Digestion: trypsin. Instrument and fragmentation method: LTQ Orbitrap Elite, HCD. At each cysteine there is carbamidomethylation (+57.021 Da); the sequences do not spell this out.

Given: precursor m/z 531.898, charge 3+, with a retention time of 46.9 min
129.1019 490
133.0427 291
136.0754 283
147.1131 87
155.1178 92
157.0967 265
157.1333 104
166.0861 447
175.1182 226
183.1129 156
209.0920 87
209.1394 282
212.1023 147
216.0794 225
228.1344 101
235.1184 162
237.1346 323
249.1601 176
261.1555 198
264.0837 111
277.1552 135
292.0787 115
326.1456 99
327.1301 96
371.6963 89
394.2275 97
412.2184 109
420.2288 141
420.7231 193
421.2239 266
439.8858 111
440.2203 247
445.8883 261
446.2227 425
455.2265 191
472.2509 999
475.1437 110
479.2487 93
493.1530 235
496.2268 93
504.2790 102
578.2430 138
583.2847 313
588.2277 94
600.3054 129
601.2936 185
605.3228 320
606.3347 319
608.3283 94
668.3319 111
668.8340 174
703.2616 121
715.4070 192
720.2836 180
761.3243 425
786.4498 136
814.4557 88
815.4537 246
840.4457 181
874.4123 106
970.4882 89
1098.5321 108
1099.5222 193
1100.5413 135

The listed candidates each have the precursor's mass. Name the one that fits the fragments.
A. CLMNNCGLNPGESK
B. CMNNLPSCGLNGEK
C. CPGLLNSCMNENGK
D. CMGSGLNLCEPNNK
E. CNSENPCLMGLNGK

D fits best.

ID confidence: 99%
Matched peaks: y1 = 147.1131 | y2 = 261.1555 | y4 = 472.2509 | y5 = 601.2936 | y6 = 761.3243 | y7 = 874.4123 | b2 = 292.0787 | b5 = 493.1530 | b7 = 720.2836 | y1-H2O = 129.1019 | y4-NH3 = 455.2265 | y5-H2O = 583.2847 | b5-H2O = 475.1437 | b6-H2O = 588.2277 | a1 = 133.0427 | a2 = 264.0837 | int. PNN = 326.1456